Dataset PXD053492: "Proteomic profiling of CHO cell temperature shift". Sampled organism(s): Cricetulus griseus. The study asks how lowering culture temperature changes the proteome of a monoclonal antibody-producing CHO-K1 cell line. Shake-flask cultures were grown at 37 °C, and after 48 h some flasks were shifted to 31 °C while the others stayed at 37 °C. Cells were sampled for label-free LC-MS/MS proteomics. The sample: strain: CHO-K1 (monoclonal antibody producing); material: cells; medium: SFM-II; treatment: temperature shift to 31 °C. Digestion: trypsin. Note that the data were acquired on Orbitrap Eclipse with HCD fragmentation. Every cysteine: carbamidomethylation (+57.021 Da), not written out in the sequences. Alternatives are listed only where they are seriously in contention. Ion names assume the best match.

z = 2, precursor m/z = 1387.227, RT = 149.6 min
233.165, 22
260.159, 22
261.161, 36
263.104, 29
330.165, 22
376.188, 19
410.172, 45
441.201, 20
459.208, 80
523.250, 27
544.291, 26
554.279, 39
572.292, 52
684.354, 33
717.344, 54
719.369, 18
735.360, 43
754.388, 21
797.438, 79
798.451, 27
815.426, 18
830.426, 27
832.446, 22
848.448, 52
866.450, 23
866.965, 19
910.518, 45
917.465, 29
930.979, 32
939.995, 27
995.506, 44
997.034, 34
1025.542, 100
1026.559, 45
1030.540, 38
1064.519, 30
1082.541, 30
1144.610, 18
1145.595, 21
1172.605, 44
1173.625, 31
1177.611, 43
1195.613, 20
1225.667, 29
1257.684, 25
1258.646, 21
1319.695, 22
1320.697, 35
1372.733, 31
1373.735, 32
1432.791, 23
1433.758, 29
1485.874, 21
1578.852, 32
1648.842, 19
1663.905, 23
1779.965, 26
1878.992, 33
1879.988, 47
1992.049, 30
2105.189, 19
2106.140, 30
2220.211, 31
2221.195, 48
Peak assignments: 260.16 = y3; 1578.85 = y14; 330.17 = b3; 459.21 = b4; 572.29 = b5; 735.36 = b6; 848.45 = b7; 995.51 = b8; 1082.54 = b9; 1195.61 = b10; 1878.99 = b16; 940.00 = b16^2; 1992.05 = b17; 2220.21 = b19; 441.20 = b4-H2O; 554.28 = b5-H2O; 717.34 = b6-H2O; 830.43 = b7-H2O; 1064.52 = b9-H2O; 1177.61 = b10-H2O; 866.45 = b15-H2O^2; 866.97 = b15-NH3^2; 930.98 = b16-H2O^2; 376.19 = int. IDF; 410.17 = int. DFF; 684.35 = int. PIKESE; 1879.99 = b16+i
Ranked matches: {"SLEEIYLFSLPIKESEIIDFFLGA": "99%"}
Modifications: none
Formula: C133H201N25O39
Monoisotopic mass: 2772.4514 Da
Explained intensity: 45%
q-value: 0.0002
Precursor neutral mass: 2772.439 Da
Peptide ends: one end was not made by the enzyme